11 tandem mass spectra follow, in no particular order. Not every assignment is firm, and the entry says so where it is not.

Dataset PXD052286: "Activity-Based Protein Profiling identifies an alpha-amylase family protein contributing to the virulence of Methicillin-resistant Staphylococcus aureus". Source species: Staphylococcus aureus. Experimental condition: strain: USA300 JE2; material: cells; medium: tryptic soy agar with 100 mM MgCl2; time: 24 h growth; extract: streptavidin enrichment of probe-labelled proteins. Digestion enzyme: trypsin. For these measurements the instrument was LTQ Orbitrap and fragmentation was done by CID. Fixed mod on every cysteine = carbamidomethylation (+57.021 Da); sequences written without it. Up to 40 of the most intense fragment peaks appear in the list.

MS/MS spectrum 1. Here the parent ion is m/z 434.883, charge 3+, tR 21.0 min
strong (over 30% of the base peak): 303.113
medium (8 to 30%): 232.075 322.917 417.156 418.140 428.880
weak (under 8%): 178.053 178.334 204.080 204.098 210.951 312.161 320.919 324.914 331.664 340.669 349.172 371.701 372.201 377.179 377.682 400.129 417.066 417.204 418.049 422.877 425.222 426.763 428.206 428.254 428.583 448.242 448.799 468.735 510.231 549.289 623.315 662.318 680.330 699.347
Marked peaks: 349.172 y3 +SDK, 448.242 y4 +V, 549.289 y5 +T, 680.330 y6 +M, 340.669 y6²⁺, 510.231 b5, 623.315 b6 +L, 312.161 b6²⁺, 377.682 b7²⁺ +M, 428.206 b8²⁺ +T, 662.318 y6-H2O, 331.664 y6-H2O²⁺, 468.735 b9-H2O²⁺, 428.880 precursor-H2O³⁺
Ranked matches:
* DHGTVLMTVSDK, probability 90%
Cleavages seen: 5 of 11 | From protein: Carbamoyl phosphate synthase large chain (carB, P63739) | Observed mass: 1301.627 Da

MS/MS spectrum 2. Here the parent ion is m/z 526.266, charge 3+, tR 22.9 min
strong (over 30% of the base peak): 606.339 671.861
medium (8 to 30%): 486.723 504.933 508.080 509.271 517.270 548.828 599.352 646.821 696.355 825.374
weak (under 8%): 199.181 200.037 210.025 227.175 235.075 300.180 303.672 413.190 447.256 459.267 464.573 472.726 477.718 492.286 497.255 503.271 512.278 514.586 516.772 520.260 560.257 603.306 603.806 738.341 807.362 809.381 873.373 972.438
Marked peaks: 599.352 y5, 300.180 y5²⁺, 492.286 y9²⁺, 548.828 y10²⁺ +L, 606.339 y11²⁺ +D, 671.861 y12²⁺ +M, 497.255 y13³⁺ +M[Oxidation], 235.075 b2 +SM[Oxidation], 504.933 precursor-CH4SO³⁺, 520.260 precursor-H2O³⁺
Ranked matches:
* SM[Oxidation]MDLAQGKPVLDR, probability 90%
Cleavages seen: 6 of 13 | From protein: 1-pyrroline-5-carboxylate dehydrogenase (rocA, P63939) | Observed mass: 1575.776 Da

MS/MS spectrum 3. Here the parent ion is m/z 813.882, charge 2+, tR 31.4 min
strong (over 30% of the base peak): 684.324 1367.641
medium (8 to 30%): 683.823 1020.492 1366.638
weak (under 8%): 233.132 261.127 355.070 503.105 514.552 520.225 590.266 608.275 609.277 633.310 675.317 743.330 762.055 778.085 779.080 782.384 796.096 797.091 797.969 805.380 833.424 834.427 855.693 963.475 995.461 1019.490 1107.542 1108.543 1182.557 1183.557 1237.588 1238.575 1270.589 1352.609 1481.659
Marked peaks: 520.225 y4, 633.310 y5 +I, 833.424 y7 +SL, 1019.490 y9 +GE, 1182.557 y10 +Y, 1366.638 y12 +PS, 683.823 y12²⁺, 261.127 b2 +M[Oxidation]I, 608.275 b5 +PSY, 1107.542 b10, 590.266 b5-H2O, 233.132 a2
Ranked matches:
* M[Oxidation]IPSYGESLIEDEK, probability 90%
Cleavages seen: 6 of 13 | From protein: Probable malate:quinone oxidoreductase 2 (mqo2, P65424) | Observed mass: 1625.749 Da

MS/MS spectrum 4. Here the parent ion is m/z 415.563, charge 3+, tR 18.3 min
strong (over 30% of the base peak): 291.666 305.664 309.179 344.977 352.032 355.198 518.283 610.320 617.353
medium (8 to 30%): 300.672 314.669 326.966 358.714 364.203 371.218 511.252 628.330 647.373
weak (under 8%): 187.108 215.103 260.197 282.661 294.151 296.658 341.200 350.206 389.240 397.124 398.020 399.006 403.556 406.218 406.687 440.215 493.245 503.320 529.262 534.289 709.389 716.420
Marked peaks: 260.197 y2 +IK, 389.240 y3 +E, 518.283 y4 +E, 617.353 y5 +V, 309.179 y5²⁺, 716.420 y6 +V, 358.714 y6²⁺, 529.262 b5, 628.330 b6 +V, 314.669 b6²⁺, 364.203 b7²⁺ +V, 493.245 b9²⁺ +EE, 440.215 b4-H2O, 511.252 b5-H2O, 610.320 b6-H2O, 305.664 b6-H2O²⁺, 709.389 b7-H2O, 355.198 b7-H2O²⁺
Ranked matches:
* EKAEAVVEEIK, probability 99%
Cleavages seen: 5 of 10 | From protein: 3-oxoacyl-[acyl-carrier-protein] reductase FabG (fabG, P0A0H9) | Observed mass: 1243.667 Da

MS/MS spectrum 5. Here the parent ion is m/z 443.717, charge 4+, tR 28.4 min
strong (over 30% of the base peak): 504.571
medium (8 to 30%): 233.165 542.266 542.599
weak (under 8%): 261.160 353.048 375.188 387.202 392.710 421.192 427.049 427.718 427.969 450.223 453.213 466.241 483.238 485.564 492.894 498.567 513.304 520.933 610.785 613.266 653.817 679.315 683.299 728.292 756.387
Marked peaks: 613.266 y5, 728.292 y6 +D, 421.192 y7²⁺ +L, 610.785 y10²⁺ +LEH, 679.315 y11²⁺ +H, 453.213 y11³⁺, 485.564 y12³⁺ +P, 504.571 y13³⁺ +G, 542.266 y14³⁺ +I, 261.160 b2 +FI, 466.241 b8²⁺, 387.202 b10³⁺ +LD, 653.817 b11²⁺ +M[Oxidation], 233.165 a2, 427.718 precursor-CH4SO⁴⁺, 427.969 precursor-CH4SO⁴⁺ M+1, 542.599 y14³⁺ M+1
Ranked matches:
* FIGPHLEHLDM[Oxidation]FGDK, probability 99%
Cleavages seen: 9 of 14 | From protein: Pyruvate carboxylase (pycA, A0A0H3JRU9) | Observed mass: 1770.839 Da

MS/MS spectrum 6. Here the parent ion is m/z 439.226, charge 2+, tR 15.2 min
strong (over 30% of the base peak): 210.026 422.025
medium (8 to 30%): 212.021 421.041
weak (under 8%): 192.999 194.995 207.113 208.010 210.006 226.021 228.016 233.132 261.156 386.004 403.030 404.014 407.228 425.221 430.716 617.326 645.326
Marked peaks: 261.156 y2 +NK, 617.326 y5 +NLE, 233.132 a2, 407.228 precursor-CH4SO²⁺, 430.716 precursor-NH3²⁺
Ranked matches:
* M[Oxidation]LNLENK, probability 60%
* M[Oxidation]INLENK, probability 30%
Observed mass: 876.437 Da

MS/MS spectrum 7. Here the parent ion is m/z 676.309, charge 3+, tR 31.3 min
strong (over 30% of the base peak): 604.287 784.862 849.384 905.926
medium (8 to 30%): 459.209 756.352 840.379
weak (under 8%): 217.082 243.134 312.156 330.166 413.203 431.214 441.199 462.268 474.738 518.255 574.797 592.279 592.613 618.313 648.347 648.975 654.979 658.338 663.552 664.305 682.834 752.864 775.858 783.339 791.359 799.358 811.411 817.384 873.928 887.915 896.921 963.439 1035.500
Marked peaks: 462.268 y4, 648.347 y5 +W, 811.411 y6 +Y, 474.738 y7²⁺ +H, 1035.500 y8 +S, 518.255 y8²⁺, 574.797 y9²⁺ +L, 618.313 y10²⁺ +S, 682.834 y11²⁺ +E, 756.352 y12²⁺ +M[Oxidation], 784.862 y13²⁺ +G, 849.384 y14²⁺ +E, 905.926 y15²⁺ +I, 604.287 y15³⁺, 963.439 y16²⁺ +D, 217.082 b2 +TD, 330.166 b3 +I, 459.209 b4 +E, 783.339 b13²⁺, 752.864 y13-CH4SO²⁺, 775.858 y13-H2O²⁺, 817.384 y14-CH4SO²⁺, 840.379 y14-H2O²⁺, 873.928 y15-CH4SO²⁺, 896.921 y15-H2O²⁺, 312.156 b3-H2O, 441.199 b4-H2O, 431.214 a4, 654.979 precursor-CH4SO³⁺, 243.134 IE internal
Ranked matches:
* TDIEGM[Oxidation]ESLSHYWSTVR, probability 99%
Cleavages seen: 13 of 16 | From protein: Pyruvate carboxylase (pycA, A0A0H3JRU9) | Observed mass: 2025.905 Da

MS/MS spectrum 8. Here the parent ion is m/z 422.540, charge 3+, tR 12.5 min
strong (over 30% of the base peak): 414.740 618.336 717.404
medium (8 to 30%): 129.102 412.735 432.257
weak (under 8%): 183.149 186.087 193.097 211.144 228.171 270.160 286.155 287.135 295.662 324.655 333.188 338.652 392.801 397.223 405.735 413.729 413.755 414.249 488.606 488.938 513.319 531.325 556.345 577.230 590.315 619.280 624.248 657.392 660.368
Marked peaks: 590.315 y6, 295.662 y6²⁺, 577.230 b5, 338.652 b6²⁺ +V, 129.102 y1-H2O
Ranked matches:
* KAM[Oxidation]DDVGGDITK, probability 60%
Observed mass: 1264.598 Da

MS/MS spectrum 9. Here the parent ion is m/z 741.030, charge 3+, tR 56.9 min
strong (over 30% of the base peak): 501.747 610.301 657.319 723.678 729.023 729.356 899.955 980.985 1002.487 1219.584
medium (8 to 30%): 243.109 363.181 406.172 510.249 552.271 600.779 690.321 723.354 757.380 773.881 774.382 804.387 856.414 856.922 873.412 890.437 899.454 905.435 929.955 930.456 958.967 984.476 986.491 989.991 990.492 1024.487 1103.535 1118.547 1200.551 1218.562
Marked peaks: 363.181 y3 +GMR, 510.249 y4 +F, 657.319 y5 +F, 804.387 y6 +F, 905.435 y7 +T, 1002.487 y8 +P, 501.747 y8²⁺, 1103.535 y9 +T, 552.271 y9²⁺, 1218.562 y10 +D, 989.991 y17²⁺, 243.109 b2 +NQ, 406.172 b3 +Y, 690.321 b6 +GNL, 890.437 b8 +SL, 1118.547 b10 +LD, 984.476 y8-H2O, 1200.551 y10-H2O, 600.779 y10-H2O²⁺, 757.380 y13-H2O²⁺, 899.454 y16-H2O²⁺, 980.985 y17-H2O²⁺, 873.412 b8-NH3, 986.491 b9-NH3, 899.955 y16-H2O²⁺ M+1, 990.492 y17²⁺ M+1
Ranked matches:
* NQYGNLSLLDTPTFFFGMR, probability 99%
Cleavages seen: 12 of 18 | From protein: Pyruvate carboxylase (pycA, A0A0H3JRU9) | Observed mass: 2220.068 Da

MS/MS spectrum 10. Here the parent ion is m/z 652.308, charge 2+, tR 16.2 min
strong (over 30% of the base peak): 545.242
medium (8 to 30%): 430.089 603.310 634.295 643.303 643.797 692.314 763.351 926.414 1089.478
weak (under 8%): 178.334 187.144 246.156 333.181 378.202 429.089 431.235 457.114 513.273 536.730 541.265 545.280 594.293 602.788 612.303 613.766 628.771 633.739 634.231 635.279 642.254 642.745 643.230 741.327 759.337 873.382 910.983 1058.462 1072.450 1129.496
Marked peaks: 246.156 y2 +AR, 431.235 y4 +GQ, 545.280 y5 +N, 692.314 y6 +M[Oxidation], 763.351 y7 +A, 926.414 y8 +Y, 1089.478 y9 +Y, 545.242 y9²⁺, 378.202 b3 +TIY, 541.265 b4 +Y, 612.303 b5 +A, 759.337 b6 +M[Oxidation], 873.382 b7 +N, 1058.462 b9 +GQ, 1129.496 b10 +A, 1072.450 y9-NH3, 536.730 y9-NH3²⁺, 594.293 b5-H2O, 741.327 b6-H2O, 187.144 a2, 513.273 a4, 643.303 precursor-H2O²⁺, 643.797 precursor-NH3²⁺
Ranked matches:
* TIYYAM[Oxidation]NGQAR, probability 99%
Cleavages seen: 8 of 10 | From protein: Pyruvate carboxylase (pycA, A0A0H3JRU9) | Observed mass: 1302.601 Da

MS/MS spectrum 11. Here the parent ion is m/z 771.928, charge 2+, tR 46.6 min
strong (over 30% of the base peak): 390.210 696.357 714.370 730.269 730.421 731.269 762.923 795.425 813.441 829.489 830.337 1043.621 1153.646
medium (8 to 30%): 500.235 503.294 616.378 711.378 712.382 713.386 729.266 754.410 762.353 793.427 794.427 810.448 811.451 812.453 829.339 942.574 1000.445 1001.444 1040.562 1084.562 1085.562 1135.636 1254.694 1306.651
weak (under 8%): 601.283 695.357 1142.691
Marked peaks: 503.294 y4, 829.489 y7 +TPK, 714.370 b7, 1040.562 b10 +TPK, 812.453 y7-NH3, 696.357 b7-H2O, 762.923 precursor-H2O²⁺
Ranked matches:
* GVTVDIETPKNITR, probability 40%
* GVTVDEITPKNITR, probability 20%
Observed mass: 1541.841 Da